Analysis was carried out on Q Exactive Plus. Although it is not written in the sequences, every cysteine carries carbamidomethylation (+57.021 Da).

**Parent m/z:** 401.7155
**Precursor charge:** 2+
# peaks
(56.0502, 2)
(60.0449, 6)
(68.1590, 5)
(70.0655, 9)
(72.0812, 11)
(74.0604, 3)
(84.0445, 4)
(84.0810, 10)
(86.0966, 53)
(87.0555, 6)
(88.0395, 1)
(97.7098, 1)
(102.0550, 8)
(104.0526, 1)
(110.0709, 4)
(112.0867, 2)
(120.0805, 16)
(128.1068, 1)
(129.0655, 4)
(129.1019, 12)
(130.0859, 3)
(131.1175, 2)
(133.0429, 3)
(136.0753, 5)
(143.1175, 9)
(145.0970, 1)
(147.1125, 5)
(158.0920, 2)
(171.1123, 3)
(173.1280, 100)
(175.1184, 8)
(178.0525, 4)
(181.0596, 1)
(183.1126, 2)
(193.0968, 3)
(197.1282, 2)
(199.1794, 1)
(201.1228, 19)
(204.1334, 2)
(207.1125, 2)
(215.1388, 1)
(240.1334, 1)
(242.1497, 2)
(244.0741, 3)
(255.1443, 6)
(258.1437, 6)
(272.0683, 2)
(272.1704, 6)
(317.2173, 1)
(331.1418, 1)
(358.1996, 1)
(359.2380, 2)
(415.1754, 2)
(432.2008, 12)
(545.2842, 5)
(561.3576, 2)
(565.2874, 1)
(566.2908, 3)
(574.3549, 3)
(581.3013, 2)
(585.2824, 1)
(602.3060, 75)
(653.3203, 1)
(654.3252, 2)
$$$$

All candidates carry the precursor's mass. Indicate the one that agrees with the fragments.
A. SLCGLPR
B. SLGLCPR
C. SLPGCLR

Final answer: B, SLGLCPR. Matching b and y ions: 5 for A, 8 for B and 4 for C.

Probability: 99%
Peak labels: [(173.1280, "a2+"), (602.3060, "y5+"), (86.0966, "immonium L/I"), (201.1228, "b2+"), (432.2008, "y3+"), (143.1175, "int. LG-CO"), (70.0655, "immonium P"), (175.1184, "y1+"), (258.1437, "b3+"), (60.0449, "a1+"), (255.1443, "y2-NH3+"), (272.1704, "y2+"), (545.2842, "y4+"), (133.0429, "immonium C(cam)"), (171.1123, "int. LG"), (183.1126, "b2-H2O+"), (112.0867, "immonium R-NH3"), (415.1754, "y3-NH3+"), (158.0920, "y1-NH3+"), (331.1418, "int. GLC"), (358.1996, "y6++"), (240.1334, "b3-H2O+"), (585.2824, "y5-NH3+")]